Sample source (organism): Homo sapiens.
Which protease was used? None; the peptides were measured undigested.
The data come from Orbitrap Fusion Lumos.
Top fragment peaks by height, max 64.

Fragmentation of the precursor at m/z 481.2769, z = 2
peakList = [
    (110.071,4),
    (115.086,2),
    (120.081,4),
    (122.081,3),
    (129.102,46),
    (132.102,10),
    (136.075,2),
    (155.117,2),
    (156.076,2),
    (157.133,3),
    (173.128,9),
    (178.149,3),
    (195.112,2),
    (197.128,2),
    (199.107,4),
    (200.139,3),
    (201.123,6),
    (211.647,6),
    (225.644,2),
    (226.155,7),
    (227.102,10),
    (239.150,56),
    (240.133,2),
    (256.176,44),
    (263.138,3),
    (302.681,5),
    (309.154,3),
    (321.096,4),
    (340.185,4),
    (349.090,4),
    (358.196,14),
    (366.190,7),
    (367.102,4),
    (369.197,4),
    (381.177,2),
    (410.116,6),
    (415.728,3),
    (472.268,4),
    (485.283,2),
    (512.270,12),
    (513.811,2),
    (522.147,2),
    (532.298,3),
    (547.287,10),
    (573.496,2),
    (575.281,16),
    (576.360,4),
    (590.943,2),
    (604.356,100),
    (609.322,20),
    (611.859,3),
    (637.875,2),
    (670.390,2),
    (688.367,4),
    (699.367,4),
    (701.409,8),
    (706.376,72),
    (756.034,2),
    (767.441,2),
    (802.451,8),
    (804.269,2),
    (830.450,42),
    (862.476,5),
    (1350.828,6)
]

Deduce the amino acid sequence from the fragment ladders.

The precursor m/z of 481.2769 at charge 2+ translates to a neutral mass of 960.539 Da.

y series (read from the C-terminus; start 19.018, water plus a proton):
y1 132.102: +113.084 = L/I
y3 358.196: +226.094 = a gap (could be E + P, in either order)
y5 512.270: +154.074 = a gap (could be G + P, in either order)
y6 609.322: +97.052 = P
y7 706.376: +97.054 = P
y8 862.476: +156.100 = R
Beyond the last y ion, up to the whole peptide (MH+): 99.07 = V

The b ladder begins at 1.007 (a proton) and is read from the N-terminus:
b2 256.176: +255.169 = a gap (could be R + V, in either order)
b(n) 604.356: +348.180 = unidentified residues
b(n) 701.409: +97.053 = P
b(n) 830.450: +129.041 = E
Last b ion to MH+ minus water: 113.09 = L/I

The steps fix VRPP<gap 154.074>PEL, where a mass stands for residues that they leave open. Any L could be I.

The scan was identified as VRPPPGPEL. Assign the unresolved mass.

Gap 154.074 -> PG (154.074)
Calculated mass 960.539 Da; observed 960.539 Da.

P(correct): 99%
Ion assignments: {"b6": 604.356, "y7": 706.376, "b2-17": 239.150, "b2": 256.176, "b8": 830.450, "y6": 609.322, "int PPPGPE": 575.281, "y3": 358.196, "y5": 512.270, "y1": 132.102, "int PE": 227.102, "a8": 802.451, "b7": 701.409, "b6^2+": 302.681, "y8": 862.476, "prec-18^2+": 472.268, "y3-18": 340.185, "a6": 576.360, "y7-18": 688.367, "int PE-28": 199.107, "b8^2+": 415.728, "int PP": 195.112, "b4^2+": 225.644, "int PGPE": 381.177}